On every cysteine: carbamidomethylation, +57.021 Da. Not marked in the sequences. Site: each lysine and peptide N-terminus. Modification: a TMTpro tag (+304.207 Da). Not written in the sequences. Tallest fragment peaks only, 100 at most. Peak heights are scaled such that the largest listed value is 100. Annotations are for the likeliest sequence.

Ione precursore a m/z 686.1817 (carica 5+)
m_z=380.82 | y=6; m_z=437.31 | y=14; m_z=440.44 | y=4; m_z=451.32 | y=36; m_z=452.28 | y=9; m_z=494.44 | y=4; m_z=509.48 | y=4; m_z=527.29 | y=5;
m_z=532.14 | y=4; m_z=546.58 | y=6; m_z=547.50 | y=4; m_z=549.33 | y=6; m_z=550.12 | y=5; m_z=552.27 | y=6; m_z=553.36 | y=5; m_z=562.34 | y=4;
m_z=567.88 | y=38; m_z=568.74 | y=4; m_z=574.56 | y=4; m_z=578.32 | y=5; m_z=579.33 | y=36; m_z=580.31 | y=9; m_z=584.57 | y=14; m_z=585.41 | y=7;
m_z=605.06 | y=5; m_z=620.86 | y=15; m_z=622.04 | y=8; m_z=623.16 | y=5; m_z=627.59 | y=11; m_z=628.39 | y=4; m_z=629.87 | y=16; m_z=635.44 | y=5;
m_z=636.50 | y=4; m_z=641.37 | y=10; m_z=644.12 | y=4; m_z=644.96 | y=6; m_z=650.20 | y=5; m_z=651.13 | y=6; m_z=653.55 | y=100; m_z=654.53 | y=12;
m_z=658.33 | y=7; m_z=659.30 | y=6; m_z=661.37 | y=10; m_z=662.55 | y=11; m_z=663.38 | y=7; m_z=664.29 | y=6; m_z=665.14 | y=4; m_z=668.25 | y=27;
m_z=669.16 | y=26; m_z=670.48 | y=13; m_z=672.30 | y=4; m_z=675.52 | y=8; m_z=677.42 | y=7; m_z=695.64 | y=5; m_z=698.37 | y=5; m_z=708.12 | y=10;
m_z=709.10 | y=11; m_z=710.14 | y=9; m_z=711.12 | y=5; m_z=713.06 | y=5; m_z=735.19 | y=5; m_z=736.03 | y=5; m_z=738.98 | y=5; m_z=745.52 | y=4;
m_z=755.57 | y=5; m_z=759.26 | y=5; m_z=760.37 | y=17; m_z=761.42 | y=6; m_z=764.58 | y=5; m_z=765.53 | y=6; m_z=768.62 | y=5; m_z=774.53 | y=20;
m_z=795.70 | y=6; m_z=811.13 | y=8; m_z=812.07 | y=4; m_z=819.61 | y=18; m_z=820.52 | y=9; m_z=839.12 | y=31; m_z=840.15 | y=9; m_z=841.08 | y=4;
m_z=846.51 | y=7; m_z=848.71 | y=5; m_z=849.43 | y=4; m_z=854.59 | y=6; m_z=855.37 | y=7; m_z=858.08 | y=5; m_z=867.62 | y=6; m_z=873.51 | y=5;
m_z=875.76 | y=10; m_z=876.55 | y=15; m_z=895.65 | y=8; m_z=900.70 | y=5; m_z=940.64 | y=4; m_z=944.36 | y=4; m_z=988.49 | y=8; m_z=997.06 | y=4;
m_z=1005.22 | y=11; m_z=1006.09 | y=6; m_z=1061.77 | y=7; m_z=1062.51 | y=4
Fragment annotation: 451.32 y(1) +K, 579.33 y(2) +Q, 653.55 y(9)++, 774.53 y(11)++ +EL, 839.12 y(12)++ +E, 661.37 b(3) +NLE, 760.37 b(4) +V, 873.51 b(5) +L, 567.88 b(7)++ +NF, 1005.22 b(14)++, 452.28 y(1) isotope, 580.31 y(2) isotope
Suggested sequence: NLEVLNFFNNQIEELPTQISSLQK 0.99
Chemical formula: C142[13C]14H250N34[15N]4O47; Error: +0.9 ppm; Bond coverage: 10 of 23; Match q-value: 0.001; Protein match: Ras suppressor protein 1 (RSU1, Q15404); Species: Homo sapiens; Residues whose order the peaks leave open: N1-E3, N6-F7, F8-I12, P16-L22

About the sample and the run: The sample was obtained from Homo sapiens. Sample details: material: retina (macular punch inferior to fovea); mixed in multiplex: post-mortem interval 12 h and 18 h, 7 donors; fraction: high pH fraction 34% acetonitrile. Enzyme: trypsin. Instrument and fragmentation method: Orbitrap Eclipse, CID. Expect fragment mass errors of up to 0.5 m/z.